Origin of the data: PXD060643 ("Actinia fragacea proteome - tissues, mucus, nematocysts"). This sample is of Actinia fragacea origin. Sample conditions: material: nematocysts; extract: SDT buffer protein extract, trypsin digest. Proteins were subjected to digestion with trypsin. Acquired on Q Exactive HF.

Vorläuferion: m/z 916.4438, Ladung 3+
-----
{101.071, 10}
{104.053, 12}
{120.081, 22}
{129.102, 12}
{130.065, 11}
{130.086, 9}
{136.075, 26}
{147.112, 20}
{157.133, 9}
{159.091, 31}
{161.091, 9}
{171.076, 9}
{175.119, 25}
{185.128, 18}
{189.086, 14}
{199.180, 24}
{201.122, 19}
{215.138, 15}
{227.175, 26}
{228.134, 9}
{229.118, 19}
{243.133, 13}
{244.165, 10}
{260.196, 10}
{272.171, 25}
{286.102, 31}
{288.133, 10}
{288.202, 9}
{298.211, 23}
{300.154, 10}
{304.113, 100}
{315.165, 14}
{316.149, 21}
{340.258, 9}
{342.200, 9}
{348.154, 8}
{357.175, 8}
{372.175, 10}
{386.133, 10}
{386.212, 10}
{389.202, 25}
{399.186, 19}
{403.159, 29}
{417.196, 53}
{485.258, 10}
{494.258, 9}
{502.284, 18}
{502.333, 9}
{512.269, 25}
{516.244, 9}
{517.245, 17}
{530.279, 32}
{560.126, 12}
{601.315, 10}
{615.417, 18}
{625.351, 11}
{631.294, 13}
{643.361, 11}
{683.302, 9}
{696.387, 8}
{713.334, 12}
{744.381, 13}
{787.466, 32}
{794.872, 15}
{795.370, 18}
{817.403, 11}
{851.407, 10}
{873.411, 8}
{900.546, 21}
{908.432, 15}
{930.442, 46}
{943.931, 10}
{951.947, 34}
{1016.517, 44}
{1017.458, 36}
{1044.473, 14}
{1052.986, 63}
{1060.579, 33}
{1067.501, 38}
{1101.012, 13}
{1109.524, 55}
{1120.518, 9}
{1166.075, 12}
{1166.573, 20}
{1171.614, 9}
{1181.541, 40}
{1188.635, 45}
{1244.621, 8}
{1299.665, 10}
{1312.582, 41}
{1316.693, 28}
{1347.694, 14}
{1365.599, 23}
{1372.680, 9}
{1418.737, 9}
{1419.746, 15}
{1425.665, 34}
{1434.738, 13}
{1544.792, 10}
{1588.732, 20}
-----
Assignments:
104.053,imm(M)
136.075,imm(Y)
157.133,internal-LA-CO
161.091,a2
171.076,b2-H2O
175.119,y1
185.128,internal-LA
189.086,b2
199.180,internal-LL-CO
201.122,internal-DL-CO
215.138,internal-EL-CO
227.175,internal-LL
228.134,internal-NL
229.118,internal-DL
243.133,internal-EL
272.171,y2
286.102,b3-H2O
298.211,internal-LLA
300.154,internal-GEL
304.113,b3
315.165,internal-SNL
316.149,y5^2
340.258,internal-LLL
342.200,internal-DLL
357.175,internal-ELN
386.212,y3
389.202,a4
399.186,b4-H2O
417.196,b4
502.284,a5
512.269,b5-H2O
530.279,b5
625.351,b6-H2O
631.294,y5
643.361,b6
696.387,b7-H2O
713.334,y12^2
744.381,y6
794.872,y13^2
795.370,y13^2 M+1
851.407,y14^2
873.411,y7
908.432,y15^2
930.442,y8
951.947,y16^2
1017.458,y17^2
1044.473,y18-NH3^2
1052.986,y18^2
1067.501,y9
1101.012,y19-NH3^2
1109.524,y19^2
1166.075,y20^2
1166.573,y20^2 M+1
1181.541,y10
1312.582,y11
1418.737,b13-NH3
1419.746,b13-NH3 M+1
1425.665,y12
1588.732,y13
Assignment: TSDLLLAMSNLYLMNHGELNMNPR
Chance of being right: 0.90
Close rivals: nothing close
Mods: none; Formula: C117H191N33O37S3; Calculated monoisotopic mass: 2746.3241 Da; Precursor mass error: -5.3 ppm; Explained intensity: 67%; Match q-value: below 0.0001; Precursor neutral mass: 2746.310 Da; Order not shown by the fragments: T1-S2, N20-M21